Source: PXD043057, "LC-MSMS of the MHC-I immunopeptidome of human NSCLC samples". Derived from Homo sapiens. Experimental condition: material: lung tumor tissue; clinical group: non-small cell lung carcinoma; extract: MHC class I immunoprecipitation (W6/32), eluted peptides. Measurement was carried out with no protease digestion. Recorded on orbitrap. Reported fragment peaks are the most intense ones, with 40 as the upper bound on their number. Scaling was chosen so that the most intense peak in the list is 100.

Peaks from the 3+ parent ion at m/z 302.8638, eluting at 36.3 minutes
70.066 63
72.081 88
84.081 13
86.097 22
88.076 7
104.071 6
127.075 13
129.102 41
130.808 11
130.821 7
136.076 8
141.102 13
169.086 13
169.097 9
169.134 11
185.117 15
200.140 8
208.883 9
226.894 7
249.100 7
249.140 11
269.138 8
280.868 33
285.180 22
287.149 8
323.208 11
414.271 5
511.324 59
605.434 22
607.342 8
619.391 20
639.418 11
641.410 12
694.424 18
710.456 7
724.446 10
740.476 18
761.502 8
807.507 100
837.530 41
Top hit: VPAKPPKGL
Match confidence: very strong, 99%
Modifications: none
Monoisotopic mass: 905.5698 Da
Precursor mass error: -0.3 ppm
Bond coverage: 5 of 8
Taxon: Homo sapiens
Precursor neutral mass: 905.570 Da
Stretches of unproven order: P6-L9
Identified fragments:
y8: 807.507
Imm-V: 72.081
Imm-P: 70.066
y5: 511.324
Imm-L/I: 86.097
internal PAKPPK: 619.391
internal PA-CO: 141.102
Imm-K-NH3: 84.081
y6: 639.418
internal KPP: 323.208
a2: 169.134
internal PA: 169.097
internal AK: 200.140
y7: 710.456
y4: 414.271